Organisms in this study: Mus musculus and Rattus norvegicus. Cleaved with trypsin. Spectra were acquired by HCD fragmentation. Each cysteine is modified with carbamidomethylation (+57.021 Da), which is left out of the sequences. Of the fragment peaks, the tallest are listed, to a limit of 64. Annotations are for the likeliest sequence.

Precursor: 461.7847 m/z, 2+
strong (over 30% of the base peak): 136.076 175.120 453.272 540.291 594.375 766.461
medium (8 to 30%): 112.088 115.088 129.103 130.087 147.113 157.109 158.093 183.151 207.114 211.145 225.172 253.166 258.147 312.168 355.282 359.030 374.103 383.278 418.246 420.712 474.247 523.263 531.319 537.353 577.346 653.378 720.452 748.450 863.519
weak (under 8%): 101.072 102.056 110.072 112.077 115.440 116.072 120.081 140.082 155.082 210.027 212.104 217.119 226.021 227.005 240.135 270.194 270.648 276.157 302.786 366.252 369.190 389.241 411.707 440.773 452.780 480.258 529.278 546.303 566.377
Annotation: [(112.088, "imm R-NH3"), (155.082, "internal-PG"), (157.109, "y1-H2O"), (158.093, "y1-NH3"), (175.120, "y1"), (183.151, "internal-LP-CO"), (211.145, "internal-LP"), (212.104, "internal-PGG"), (253.166, "b2-NH3"), (270.194, "b2"), (270.648, "y6^2+"), (312.168, "y3-NH3"), (355.282, "a3"), (366.252, "b3-NH3"), (369.190, "y4-NH3"), (383.278, "b3"), (452.780, "precursor-H2O^2+"), (453.272, "precursor-NH3^2+"), (523.263, "y6-NH3"), (537.353, "b5"), (540.291, "y6"), (566.377, "a6"), (577.346, "b6-NH3"), (594.375, "b6"), (653.378, "y7"), (720.452, "a8"), (748.450, "b8"), (766.461, "y8")]
Proposed sequence: RLLPGGPGR, confident
Monoisotopic mass: 921.5508 Da
Error: +4.3 ppm
Matched intensity: 58%
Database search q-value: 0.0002
Order not shown by the fragments: P4-G5, P7-G8